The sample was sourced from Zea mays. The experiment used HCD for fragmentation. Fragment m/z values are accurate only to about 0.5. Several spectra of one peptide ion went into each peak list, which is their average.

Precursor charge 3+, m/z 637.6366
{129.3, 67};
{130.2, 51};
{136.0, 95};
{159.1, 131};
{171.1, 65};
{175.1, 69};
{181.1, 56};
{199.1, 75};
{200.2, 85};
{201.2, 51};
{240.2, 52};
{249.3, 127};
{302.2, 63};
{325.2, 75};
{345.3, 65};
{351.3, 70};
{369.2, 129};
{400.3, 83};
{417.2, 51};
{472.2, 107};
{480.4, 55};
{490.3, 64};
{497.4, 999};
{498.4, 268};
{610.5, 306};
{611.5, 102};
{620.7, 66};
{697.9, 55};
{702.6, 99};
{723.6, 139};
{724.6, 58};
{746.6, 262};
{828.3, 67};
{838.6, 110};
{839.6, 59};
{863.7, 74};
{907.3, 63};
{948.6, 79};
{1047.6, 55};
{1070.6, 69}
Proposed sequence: ESGSM[+15.9949]YTDWDILPPRK [high, 90%]
PTMs: oxidation on M5
Elemental formula: C84H127N21O28S
Calculated mass: 1909.8880 Da
Explained intensity: 60%
Cleavages seen: 6 of 15
Order taken from the database: E1-M5, Y6-W9, P14-K16
Peaks accounted for: imm. Y at 136.0 | imm. W at 159.1 | b2-H2O at 199.1 | y4 2+ at 249.3 | y3 at 400.3 | y4-NH3 at 480.4 | b5-H2O at 490.3 | y4 at 497.4 | y4 isotope at 498.4 | y5 at 610.5 | y5 isotope at 611.5 | y11 2+ at 702.6 | y6 at 723.6 | y6 isotope at 724.6 | y7 at 838.6 | y7 isotope at 839.6